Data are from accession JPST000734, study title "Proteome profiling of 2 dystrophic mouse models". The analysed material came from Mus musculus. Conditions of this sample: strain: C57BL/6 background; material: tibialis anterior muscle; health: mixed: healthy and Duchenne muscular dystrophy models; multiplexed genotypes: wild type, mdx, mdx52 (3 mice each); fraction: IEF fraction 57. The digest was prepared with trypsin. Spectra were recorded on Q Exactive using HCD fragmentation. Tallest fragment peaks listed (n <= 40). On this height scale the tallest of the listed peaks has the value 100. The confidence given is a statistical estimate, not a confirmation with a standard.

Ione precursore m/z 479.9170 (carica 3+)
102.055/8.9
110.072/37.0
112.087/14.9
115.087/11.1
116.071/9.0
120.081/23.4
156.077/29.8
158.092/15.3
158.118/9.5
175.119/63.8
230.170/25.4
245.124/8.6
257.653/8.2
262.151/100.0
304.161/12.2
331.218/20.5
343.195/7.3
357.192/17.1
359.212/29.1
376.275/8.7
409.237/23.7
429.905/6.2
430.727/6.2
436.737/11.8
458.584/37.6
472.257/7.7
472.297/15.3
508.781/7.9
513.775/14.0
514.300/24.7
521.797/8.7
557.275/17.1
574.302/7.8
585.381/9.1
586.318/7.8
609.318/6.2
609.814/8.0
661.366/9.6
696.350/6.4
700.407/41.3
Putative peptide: [TMT6plex]-EM[Oxidation]DRFPLER
Confidence: near certain
Elemental formula: C59[13C]4H101N16[15N]O19S; Precursor error: +0.5 ppm; Explained intensity: 45%; Cleavages seen: 6 of 8; Organism: Mus musculus
Marked peaks:
imm. E	102.06
imm. R-NH3	112.09
imm. F	120.08
y1-NH3	158.09
y1	175.12
whole tag	230.17
y4^2	257.65
y2	304.16
a1	331.22
b1	359.21
y6^2	409.24
precursor-CH4SO^3	458.58
y4	514.30
b3-CH4SO	557.28
y5	661.37